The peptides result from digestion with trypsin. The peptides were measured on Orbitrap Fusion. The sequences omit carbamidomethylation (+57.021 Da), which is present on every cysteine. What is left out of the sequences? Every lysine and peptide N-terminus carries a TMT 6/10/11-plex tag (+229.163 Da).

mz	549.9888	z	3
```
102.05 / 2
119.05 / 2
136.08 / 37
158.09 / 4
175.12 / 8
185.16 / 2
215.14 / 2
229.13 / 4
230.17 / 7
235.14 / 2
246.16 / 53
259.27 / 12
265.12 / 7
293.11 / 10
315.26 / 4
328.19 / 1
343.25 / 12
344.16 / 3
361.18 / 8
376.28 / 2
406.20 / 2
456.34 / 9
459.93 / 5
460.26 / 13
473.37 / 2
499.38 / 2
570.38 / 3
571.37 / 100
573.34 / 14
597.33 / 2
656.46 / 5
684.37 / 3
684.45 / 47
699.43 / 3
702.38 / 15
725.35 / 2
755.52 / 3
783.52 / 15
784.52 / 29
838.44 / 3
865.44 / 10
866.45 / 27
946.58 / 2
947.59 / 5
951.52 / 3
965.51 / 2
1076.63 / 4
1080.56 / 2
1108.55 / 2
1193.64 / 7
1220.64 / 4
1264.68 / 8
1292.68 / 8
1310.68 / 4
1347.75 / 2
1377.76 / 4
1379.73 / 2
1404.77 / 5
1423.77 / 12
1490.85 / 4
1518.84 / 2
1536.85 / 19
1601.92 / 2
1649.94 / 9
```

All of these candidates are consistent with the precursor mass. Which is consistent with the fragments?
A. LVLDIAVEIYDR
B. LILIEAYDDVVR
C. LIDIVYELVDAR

(C)
b and y ions with a match: 4 for A, 3 for B and 13 for C.

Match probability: 0.99
Peak labels: b3 = 571.37 | y2 = 246.16 | b4 = 684.45 | immonium Y = 136.08 | b5 = 783.52 | y6 = 702.38 | y5 = 573.34 | y4 = 460.26 | b1 = 343.25 | y7 = 865.44 | int. YE = 293.11 | b2 = 456.34 | y3 = 361.18 | y1 = 175.12 | int. YE-CO = 265.12 | intact tag = 230.17 | a4 = 656.46 | a1 = 315.26 | y2-NH3 = 229.13 | y1-NH3 = 158.09 | y6-H2O = 684.37 | a5 = 755.52 | y3-NH3 = 344.16 | int. YEL = 406.20 | immonium E = 102.05 | b6 = 946.58 | int. DIV = 328.19